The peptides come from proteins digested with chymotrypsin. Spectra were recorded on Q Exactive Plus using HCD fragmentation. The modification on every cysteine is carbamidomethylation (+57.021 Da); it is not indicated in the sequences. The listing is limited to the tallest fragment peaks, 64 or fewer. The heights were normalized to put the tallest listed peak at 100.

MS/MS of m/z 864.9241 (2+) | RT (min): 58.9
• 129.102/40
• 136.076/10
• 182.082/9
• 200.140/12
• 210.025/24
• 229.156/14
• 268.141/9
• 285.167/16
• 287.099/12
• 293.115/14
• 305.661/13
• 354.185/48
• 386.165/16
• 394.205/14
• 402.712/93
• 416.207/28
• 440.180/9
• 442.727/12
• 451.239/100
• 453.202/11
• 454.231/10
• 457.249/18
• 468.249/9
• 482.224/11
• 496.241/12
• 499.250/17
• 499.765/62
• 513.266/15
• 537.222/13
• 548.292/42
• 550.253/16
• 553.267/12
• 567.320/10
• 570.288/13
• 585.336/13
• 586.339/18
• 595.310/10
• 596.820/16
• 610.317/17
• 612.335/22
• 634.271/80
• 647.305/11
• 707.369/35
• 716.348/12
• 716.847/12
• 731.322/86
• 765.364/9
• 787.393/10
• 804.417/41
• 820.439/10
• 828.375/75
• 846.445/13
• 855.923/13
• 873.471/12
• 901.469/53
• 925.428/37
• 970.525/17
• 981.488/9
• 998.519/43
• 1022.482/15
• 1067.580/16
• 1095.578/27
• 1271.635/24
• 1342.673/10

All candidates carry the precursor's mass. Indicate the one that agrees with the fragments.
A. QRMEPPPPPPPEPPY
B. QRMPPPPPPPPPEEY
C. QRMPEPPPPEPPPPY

QRMPPPPPPPPPEEY, choice B. Matched b and y fragment ions: 3 for A, 20 for B and 5 for C.

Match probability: 0.99
Explained peaks:
imm(Y) 136.08
y1 182.08
b2-NH3 268.14
b2 285.17
y2-H2O 293.12
b7(2+) 402.71
b3 416.21
b8-NH3(2+) 442.73
b8(2+) 451.24
b9(2+) 499.77
y4 537.22
b10(2+) 548.29
internal-PPPEE 550.25
b11(2+) 596.82
b5 610.32
y5 634.27
internal-PPPPEE 647.31
b6 707.37
y6 731.32
b7-NH3 787.39
b7 804.42
y7 828.38
prec-H2O(2+) 855.92
a8 873.47
b8 901.47
y8 925.43
a9 970.53
b9-NH3 981.49
b9 998.52
y9 1022.48
a10 1067.58
b10 1095.58